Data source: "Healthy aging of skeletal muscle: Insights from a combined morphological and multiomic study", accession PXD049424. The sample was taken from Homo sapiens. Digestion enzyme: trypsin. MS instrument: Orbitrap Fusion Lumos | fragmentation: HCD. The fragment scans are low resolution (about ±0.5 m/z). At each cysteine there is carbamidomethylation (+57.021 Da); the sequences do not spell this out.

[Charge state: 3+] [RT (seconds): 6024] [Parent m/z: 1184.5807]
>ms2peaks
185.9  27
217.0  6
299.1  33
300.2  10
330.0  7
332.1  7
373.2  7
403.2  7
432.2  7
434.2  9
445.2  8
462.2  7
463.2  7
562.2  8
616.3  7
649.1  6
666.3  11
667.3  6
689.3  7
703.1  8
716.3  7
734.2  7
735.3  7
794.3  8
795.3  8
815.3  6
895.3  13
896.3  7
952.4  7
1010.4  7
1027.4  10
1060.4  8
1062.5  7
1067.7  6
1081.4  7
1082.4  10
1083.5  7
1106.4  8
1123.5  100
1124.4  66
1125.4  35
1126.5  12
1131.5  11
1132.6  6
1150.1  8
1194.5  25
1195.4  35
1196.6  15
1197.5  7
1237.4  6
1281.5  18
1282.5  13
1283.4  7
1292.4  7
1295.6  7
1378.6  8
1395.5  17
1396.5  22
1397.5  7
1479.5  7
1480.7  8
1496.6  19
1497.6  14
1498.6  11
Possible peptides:
* GQLYPFSLSSDVQVATFTLTNSAPMTQSFQER as its M+1 isotope 0.85
Mods: none; Source protein: Endonuclease domain-containing 1 protein (ENDOD1, O94919); Position in protein: 142-173; Taxon: Homo sapiens
Peak annotations: {"1123.5": "y9", "1124.4": "y9 13C", "1195.4": "b11", "299.1": "b3", "185.9": "b2", "1194.5": "y10", "1496.6": "y13", "1281.5": "y11", "1395.5": "y12", "1196.6": "b11 13C", "1497.6": "y13 13C", "895.3": "y7", "1282.5": "y11 13C", "666.3": "y5", "434.2": "a4", "1106.4": "y9-NH3", "1378.6": "y12-NH3", "1480.7": "y13-NH3 13C", "794.3": "y6", "445.2": "b4-NH3", "462.2": "b4", "1062.5": "b10-H2O", "432.2": "y3", "1479.5": "y13-NH3", "896.3": "y7 13C", "649.1": "y5-NH3"}